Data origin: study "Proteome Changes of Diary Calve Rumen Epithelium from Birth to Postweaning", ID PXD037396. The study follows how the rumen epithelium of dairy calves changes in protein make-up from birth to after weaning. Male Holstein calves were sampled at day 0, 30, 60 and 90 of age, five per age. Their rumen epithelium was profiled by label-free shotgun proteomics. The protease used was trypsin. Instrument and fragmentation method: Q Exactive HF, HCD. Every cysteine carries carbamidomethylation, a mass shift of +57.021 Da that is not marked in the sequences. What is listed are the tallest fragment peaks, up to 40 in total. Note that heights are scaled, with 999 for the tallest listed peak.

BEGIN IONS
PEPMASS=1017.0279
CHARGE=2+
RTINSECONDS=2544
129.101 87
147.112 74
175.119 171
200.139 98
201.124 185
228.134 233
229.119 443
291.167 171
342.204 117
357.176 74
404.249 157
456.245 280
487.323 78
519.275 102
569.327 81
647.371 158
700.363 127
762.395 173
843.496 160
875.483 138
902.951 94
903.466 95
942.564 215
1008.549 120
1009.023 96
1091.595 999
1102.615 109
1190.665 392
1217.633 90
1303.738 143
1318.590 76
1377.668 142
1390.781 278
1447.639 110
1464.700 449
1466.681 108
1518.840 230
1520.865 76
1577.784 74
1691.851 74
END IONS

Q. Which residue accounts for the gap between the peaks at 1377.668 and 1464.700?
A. Between the peaks lies a gap of 87.032, matching serine (S), for which the residue mass is 87.032.

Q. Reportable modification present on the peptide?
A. No, none to report.

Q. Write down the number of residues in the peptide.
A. Its length is 18 residues.

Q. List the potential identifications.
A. {"VELNISCDNLLDKDIGSK": "fairly confident, 90%"}

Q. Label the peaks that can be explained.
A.
1464.700	y13
229.119	b2
456.245	b4
228.134	int LN
201.124	a2
762.395	y7
291.167	y3
647.371	y6
404.249	y4
1377.668	y12
875.483	y8
342.204	b3
1102.615	y10
519.275	y5
200.139	int LN-CO
902.951	y16^2
1217.633	y11
129.101	y1-H2O
569.327	b5
1577.784	y14
1691.851	y15
147.112	y1
357.176	int ELN

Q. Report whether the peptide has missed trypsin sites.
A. 1 skipped, after K13.

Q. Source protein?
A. Copine-3 (CPNE3, A5PJY9), residues 9 to 26.

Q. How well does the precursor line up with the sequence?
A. The theoretical m/z is 1017.0146, which gives an error of +13.1 ppm.